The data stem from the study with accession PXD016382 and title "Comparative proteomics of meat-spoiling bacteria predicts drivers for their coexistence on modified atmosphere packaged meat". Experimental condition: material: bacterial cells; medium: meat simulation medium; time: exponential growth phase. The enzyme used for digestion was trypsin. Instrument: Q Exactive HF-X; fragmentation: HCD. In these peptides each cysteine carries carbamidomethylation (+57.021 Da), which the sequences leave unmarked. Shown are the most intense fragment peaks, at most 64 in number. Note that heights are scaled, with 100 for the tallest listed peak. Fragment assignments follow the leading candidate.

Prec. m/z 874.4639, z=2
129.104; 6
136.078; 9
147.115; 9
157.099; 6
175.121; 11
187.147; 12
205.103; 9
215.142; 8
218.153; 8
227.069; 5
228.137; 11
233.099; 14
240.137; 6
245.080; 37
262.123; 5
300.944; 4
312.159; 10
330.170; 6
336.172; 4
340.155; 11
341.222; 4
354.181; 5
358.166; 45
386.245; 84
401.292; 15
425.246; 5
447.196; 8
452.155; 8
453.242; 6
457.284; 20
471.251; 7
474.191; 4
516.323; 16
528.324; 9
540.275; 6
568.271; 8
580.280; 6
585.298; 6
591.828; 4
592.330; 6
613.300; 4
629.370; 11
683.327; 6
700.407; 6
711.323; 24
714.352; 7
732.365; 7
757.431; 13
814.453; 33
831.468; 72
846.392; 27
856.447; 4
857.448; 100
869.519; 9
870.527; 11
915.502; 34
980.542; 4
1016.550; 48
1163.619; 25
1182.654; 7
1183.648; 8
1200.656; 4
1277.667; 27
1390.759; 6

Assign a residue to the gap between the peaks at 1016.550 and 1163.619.
The gap equals 147.069 and corresponds to phenylalanine (F), which has a residue mass of 147.068.

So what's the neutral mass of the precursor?
Computed: 1746.913 Da. Method: (m/z − 1.00728) × 2.

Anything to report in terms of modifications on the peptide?
None.

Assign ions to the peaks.
147.115 -> y1 +K | 218.153 -> y2 +A | 386.245 -> y4 +PA | 457.284 -> y5 +A | 528.324 -> y6 +A | 629.370 -> y7 +T | 700.407 -> y8 +A | 757.431 -> y9 +G | 814.453 -> y10 +G | 915.502 -> y11 +T | 1016.550 -> y12 +T | 1163.619 -> y13 +F | 1277.667 -> y14 +N | 1390.759 -> y15 +L | 245.080 -> b2 +ED | 358.166 -> b3 +I | 471.251 -> b4 +L | 585.298 -> b5 +N | 732.365 -> b6 +F | 129.104 -> y1-H2O | 227.069 -> b2-H2O | 340.155 -> b3-H2O | 453.242 -> b4-H2O | 568.271 -> b5-NH3 | 714.352 -> b6-H2O | 330.170 -> a3 | 228.137 -> internal LN | 240.137 -> internal AAP | 262.123 -> internal NF | 341.222 -> internal ILN

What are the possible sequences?
- EDILNFTTGGATAAPAAK | 0.99

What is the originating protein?
Dihydrolipoamide acetyltransferase component of pyruvate dehydrogenase complex (CKN69_11240, A0A7Z8G3R1, Carnobacterium divergens), residues 267 to 284 (shared; other genes: 1).

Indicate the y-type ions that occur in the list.
y1, y2, y4, y5, y6, y7, y8, y9, y10, y11, y12, y13, y14 and y15.

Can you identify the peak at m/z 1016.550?
The peak at m/z 1016.550 belongs to y12, i.e. the last 12 residues (TTGGATAAPAAK), charge 1+.

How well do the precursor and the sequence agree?
+19.7 ppm, based on a calculated m/z of 874.4467.